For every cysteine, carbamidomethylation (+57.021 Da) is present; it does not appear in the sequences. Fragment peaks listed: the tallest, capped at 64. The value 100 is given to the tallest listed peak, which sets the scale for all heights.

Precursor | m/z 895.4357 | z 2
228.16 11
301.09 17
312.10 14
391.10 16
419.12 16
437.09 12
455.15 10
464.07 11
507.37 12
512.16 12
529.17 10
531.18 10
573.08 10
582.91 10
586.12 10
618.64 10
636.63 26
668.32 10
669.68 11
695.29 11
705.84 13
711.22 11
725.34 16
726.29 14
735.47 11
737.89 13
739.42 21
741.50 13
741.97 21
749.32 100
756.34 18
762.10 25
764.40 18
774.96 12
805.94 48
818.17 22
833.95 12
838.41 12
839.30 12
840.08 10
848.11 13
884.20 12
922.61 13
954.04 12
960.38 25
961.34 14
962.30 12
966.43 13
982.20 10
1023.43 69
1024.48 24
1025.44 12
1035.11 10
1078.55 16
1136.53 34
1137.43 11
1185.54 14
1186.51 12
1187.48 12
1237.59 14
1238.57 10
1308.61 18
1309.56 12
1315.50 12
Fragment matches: 312.10 y2; 668.32 y5; 725.34 y6; 838.41 y7; 966.43 y8; 1023.43 y9; 512.16 y9^2; 1136.53 y10; 1237.59 y11; 1308.61 y12; 301.09 b3-18; 464.07 b4-18; 749.32 b7-18; 1024.48 y9 isotope; 1137.43 y10 isotope; 1238.57 y11 isotope; 1309.56 y12 isotope
Candidate peptides:
#1 ASCYATLGQIGNIEHR	99%
Elemental formula: C75H120N24O25S | Calculated mass: 1788.8577 Da | Precursor mass error: -0.5 ppm | Cleavages seen: 9 of 15 | From protein: Large ribosomal subunit protein uL2 (rplB, Q110B0) | Measured neutral mass: 1788.857 Da | Stretches of unproven order: A1-Y4, N12-E14, H15-R16

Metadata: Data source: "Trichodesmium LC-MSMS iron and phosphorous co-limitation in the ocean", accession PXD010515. The specimen is from Trichodesmium erythraeum IMS101. Sample details: strain: IMS101. Proteolytic enzyme: trypsin. Acquisition instrument: Orbitrap Fusion. MS2 resolution: low (0.5 m/z tolerance).